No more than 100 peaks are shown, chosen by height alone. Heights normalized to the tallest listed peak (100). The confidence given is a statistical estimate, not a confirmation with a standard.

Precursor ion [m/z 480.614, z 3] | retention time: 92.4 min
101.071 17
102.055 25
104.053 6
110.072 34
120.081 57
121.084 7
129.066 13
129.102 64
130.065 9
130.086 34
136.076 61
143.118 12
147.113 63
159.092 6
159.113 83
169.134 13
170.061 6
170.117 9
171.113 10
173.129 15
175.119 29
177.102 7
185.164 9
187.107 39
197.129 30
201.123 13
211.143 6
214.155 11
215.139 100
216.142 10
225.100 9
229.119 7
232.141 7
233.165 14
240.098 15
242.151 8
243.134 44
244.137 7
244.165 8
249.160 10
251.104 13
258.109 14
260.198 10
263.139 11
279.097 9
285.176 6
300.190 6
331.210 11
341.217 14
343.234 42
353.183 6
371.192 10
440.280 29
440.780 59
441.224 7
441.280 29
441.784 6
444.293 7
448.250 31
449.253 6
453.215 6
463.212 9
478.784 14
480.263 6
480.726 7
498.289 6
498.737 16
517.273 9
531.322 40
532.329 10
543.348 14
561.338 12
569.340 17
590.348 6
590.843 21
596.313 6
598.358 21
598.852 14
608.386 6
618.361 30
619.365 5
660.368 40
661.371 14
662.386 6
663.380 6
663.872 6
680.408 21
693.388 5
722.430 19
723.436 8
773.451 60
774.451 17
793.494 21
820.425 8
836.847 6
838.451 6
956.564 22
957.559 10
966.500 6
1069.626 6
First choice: IEQIYLHSLPVK
Confidence: 65%
Close rivals: LEQIYLHSLPVK (prob. 30%)
Measured neutral mass: 1438.820 Da
Fragment assignments for the leading candidate:
215.139 a2
129.102 y1-H2O
147.113 y1
136.076 immonium Y
243.134 b2
343.234 y3
130.086 y1-NH3
110.072 immonium H
102.055 immonium E
956.564 y8
793.494 y7
680.408 y6
590.843 y10-NH3²⁺
101.071 immonium Q
543.348 y5
478.784 y8²⁺
216.142 a2 M+1
371.192 b3
957.559 y8 M+1
244.137 b2 M+1
663.380 y6-NH3
590.348 y10-H2O²⁺
663.872 y11²⁺
353.183 b3-H2O
662.386 y6-H2O
1069.626 y9
966.500 b8-H2O

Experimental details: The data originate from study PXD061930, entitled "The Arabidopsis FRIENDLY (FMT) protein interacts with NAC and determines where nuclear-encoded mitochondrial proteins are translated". Species sampled: Arabidopsis thaliana. Recorded for this sample: material: seedlings; time: 8 days growth, 6 h biotin labelling; medium: liquid medium; extract: streptavidin-purified biotinylated proteins, on-bead trypsin digest. Proteins were proteolysed with trypsin. Instrument = Q Exactive Plus.